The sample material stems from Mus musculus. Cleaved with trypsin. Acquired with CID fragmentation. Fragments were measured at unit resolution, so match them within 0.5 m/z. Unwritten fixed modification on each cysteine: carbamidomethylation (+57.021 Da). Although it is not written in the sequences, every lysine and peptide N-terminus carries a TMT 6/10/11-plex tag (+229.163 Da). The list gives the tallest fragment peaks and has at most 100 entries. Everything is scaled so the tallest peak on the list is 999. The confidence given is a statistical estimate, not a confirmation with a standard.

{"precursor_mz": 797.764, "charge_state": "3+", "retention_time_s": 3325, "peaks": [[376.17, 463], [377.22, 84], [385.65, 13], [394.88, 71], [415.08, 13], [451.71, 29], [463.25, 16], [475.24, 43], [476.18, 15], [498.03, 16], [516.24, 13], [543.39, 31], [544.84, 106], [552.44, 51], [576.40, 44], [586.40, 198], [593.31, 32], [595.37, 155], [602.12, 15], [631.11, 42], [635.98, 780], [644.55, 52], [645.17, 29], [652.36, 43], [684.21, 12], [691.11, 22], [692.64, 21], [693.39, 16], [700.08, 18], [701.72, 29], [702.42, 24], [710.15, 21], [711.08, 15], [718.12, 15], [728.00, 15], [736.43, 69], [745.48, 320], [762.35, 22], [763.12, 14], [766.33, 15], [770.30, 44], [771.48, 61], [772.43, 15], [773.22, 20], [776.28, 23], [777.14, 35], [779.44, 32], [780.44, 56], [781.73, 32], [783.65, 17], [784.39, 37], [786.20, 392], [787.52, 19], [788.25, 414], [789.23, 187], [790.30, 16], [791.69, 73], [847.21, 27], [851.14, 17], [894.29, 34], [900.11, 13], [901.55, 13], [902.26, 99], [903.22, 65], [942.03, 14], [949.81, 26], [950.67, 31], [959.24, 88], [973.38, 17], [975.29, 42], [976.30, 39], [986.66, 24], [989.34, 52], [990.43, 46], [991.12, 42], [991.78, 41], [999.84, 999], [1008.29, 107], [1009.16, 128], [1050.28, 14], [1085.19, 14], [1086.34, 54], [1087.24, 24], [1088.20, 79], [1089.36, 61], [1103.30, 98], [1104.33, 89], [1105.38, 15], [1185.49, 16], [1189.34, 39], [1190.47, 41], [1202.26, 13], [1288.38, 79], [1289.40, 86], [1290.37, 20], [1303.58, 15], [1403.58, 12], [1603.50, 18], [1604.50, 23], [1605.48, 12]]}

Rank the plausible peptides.
SNSLSEQLTVNSNPDTVK [confident, 99%]

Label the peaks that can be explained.
y1 376.17 | y2 475.24 | y4 691.11 | y5 788.25 | y6 902.26 | y6^2+ 451.71 | y7 989.34 | y8 1103.30 | y10^2+ 652.36 | b4 631.11 | b6 847.21 | b7 975.29 | b8 1088.20 | b8^2+ 544.84 | b9 1189.34 | b9^2+ 595.37 | b10 1288.38 | b11^2+ 701.72 | b12^2+ 745.48 | b16^2+ 959.24 | b17^2+ 1008.29 | y5-H2O 770.30 | y8-NH3 1086.34 | b9-H2O^2+ 586.40 | b10-H2O^2+ 635.98 | b17-H2O^2+ or b17-NH3^2+ 999.84 | precursor-H2O^3+ 791.69 | y1 isotope 377.22 | y2 isotope 476.18 | y5 isotope 789.23 | y6 isotope 903.22 | y8-NH3 isotope 1087.24 | b8 isotope 1089.36

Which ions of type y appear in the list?
y1, y2, y4, y5, y6, y7, y8 and y10.

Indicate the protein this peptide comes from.
FK506-binding protein 15 (Fkbp15, Q6P9Q6), residues 342 to 359.